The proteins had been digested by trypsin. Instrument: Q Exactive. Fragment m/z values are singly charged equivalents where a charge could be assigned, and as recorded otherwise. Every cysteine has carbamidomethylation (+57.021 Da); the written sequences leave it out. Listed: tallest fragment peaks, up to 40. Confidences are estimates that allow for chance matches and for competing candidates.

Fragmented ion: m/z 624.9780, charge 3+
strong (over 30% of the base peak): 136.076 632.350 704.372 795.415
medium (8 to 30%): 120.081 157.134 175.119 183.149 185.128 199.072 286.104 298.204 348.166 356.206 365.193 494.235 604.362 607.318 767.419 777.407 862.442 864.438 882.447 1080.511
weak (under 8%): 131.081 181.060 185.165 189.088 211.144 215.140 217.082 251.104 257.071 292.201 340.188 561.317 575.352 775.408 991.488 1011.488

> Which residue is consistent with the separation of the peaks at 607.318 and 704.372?
The gap amounts to 97.054; the matching residue is proline (P) at residue mass 97.053.

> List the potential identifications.
RLGFSAYSESAPLEW[Trp->Kynurenin]R (0.90)

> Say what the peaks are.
[(175.119, "y(1)"), (365.193, "y(2)"), (494.235, "y(3)"), (607.318, "y(4)"), (704.372, "y(5)"), (775.408, "y(6)"), (862.442, "y(7)"), (991.488, "y(8)"), (561.317, "b(5)"), (632.350, "b(6)"), (795.415, "b(7)"), (882.447, "b(8)"), (1011.488, "b(9)"), (348.166, "y(2)-NH3"), (777.407, "b(7)-H2O"), (864.438, "b(8)-H2O"), (1080.511, "b(10)-H2O"), (767.419, "a(7)"), (183.149, "internal PL-CO"), (189.088, "internal SE-CO"), (199.072, "internal SE-H2O"), (211.144, "internal PL"), (217.082, "internal SE"), (251.104, "internal YS"), (340.188, "internal PLE"), (120.081, "imm. F"), (136.076, "imm. Y")]

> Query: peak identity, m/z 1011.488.
The ion b(9) gives the peak at m/z 1011.488; it corresponds to the first 9 residues (RLGFSAYSE), charge 1+.

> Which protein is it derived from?
Phycobilisome rod linker polypeptide (Synpcc7942_1049, Q31PE0), residues 9 to 24 (other genes whose proteins hold it: 1).